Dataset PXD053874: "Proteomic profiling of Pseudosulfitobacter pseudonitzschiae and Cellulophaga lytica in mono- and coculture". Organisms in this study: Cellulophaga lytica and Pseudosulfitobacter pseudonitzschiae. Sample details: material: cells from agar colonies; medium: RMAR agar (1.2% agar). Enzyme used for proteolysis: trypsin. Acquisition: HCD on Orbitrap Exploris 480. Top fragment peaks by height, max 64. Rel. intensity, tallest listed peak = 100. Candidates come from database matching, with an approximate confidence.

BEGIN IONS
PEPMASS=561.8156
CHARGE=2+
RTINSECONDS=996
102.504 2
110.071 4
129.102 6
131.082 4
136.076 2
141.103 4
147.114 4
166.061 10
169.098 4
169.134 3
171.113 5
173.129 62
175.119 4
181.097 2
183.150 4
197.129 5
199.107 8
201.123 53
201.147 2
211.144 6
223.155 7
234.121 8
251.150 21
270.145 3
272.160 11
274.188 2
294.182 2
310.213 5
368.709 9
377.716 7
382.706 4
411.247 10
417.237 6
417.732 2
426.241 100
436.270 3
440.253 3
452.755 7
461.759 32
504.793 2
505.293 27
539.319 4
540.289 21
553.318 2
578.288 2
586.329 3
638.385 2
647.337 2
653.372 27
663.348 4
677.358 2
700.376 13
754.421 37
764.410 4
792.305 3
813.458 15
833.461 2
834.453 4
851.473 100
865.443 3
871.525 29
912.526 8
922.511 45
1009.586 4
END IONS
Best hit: SIAPTIEHVR
Reliability: 0.90
Modifications: none | Formula: C49H83N15O15 | Calculated monoisotopic mass: 1121.6193 Da | Share of listed intensity explained: 71% | Taxon: Cellulophaga lytica
Fragment annotation:
110.071,H immonium
141.103,AP-CO internal
169.098,AP internal
171.113,PT-CO internal
173.129,a2
175.119,y1
181.097,PT-H2O internal
199.107,PT internal
201.123,b2
270.145,APT internal
272.160,b3
274.188,y2
368.709,y6-H2O 2+
377.716,y6 2+
411.247,y3
417.237,y7-H2O 2+
426.241,y7 2+
452.755,y8-H2O 2+
461.759,y8 2+
540.289,y4
653.372,y5
677.358,PTIEHV internal
754.421,y6
833.461,y7-H2O
834.453,y7-NH3
851.473,y7
922.511,y8